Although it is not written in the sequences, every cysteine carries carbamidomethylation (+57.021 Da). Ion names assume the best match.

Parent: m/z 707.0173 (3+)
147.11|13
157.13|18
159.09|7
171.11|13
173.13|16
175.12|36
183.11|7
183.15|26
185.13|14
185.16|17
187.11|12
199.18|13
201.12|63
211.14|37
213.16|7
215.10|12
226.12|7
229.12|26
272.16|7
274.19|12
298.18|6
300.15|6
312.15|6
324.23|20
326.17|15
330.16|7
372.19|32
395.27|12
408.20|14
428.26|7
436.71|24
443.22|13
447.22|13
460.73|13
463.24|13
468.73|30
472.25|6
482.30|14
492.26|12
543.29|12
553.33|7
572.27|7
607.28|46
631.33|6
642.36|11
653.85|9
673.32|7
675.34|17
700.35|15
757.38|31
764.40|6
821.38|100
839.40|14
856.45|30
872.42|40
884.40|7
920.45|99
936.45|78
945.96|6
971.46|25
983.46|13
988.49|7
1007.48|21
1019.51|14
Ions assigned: [(175.12, "y1 +R"), (274.19, "y2 +V"), (492.26, "y4 +M[+15.9949]A"), (607.28, "y5 +D"), (821.38, "y7 +DV"), (920.45, "y8 +V"), (460.73, "y8^2"), (1019.51, "y9 +V"), (945.96, "y18^2"), (229.12, "b2 +DI"), (326.17, "b3 +P"), (428.26, "y4-64"), (543.29, "y5-64"), (642.36, "y6-64"), (757.38, "y7-64"), (856.45, "y8-64"), (201.12, "a2"), (298.18, "a3"), (272.16, "IAS internal"), (324.23, "IPI internal"), (395.27, "PIIA internal"), (482.30, "PIIAS internal"), (553.33, "PIIASA internal")]
Possible peptides: {"DIPIIASAM[+15.9949]DGVVDVDM[+15.9949]AVR": "fairly high, 90%"}
Mass error: -1.7 ppm
Matched intensity: 48%
Bonds covered: 9 of 19
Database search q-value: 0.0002
Measured neutral mass: 2118.030 Da

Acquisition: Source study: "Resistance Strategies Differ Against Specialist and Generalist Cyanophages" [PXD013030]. Experimental condition: organism: Synechococcus; treatment: cyanophage infection. Proteins were subjected to digestion with trypsin. Data were collected with HCD fragmentation on Q Exactive.